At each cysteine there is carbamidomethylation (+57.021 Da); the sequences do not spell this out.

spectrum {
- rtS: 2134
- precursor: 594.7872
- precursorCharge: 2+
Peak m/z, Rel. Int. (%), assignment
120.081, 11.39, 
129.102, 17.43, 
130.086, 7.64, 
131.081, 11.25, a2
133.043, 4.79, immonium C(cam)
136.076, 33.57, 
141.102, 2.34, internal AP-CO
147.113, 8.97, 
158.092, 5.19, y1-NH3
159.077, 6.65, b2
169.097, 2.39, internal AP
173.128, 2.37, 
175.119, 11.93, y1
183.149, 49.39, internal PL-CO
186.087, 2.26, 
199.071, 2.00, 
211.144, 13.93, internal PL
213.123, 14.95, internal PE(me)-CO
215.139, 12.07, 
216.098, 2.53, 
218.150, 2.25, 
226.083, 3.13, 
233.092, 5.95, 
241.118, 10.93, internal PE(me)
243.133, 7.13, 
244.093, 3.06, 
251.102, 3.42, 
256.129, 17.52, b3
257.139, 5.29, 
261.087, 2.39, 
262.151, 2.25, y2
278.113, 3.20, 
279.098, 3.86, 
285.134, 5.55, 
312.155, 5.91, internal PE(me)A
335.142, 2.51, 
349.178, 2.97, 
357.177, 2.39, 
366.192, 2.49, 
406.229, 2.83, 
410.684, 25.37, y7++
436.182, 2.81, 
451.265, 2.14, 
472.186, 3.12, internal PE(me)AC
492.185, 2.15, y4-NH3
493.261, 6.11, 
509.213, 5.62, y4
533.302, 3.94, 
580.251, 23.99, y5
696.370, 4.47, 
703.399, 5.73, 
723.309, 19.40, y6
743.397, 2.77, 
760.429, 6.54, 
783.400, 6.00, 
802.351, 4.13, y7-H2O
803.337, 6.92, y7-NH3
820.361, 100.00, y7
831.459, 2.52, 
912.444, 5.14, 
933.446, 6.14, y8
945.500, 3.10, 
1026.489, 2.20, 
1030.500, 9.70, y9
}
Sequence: SAPLPE(me)ACSSR 90%
Modified residues: methylation on E6
Molecular formula: C48H81N15O18S
Calculated mass: 1187.5605 Da
Explained intensity: 63%
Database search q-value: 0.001
Neutral mass: 1187.560 Da

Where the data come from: Proteins were cut into peptides with trypsin. Acquired on Q Exactive.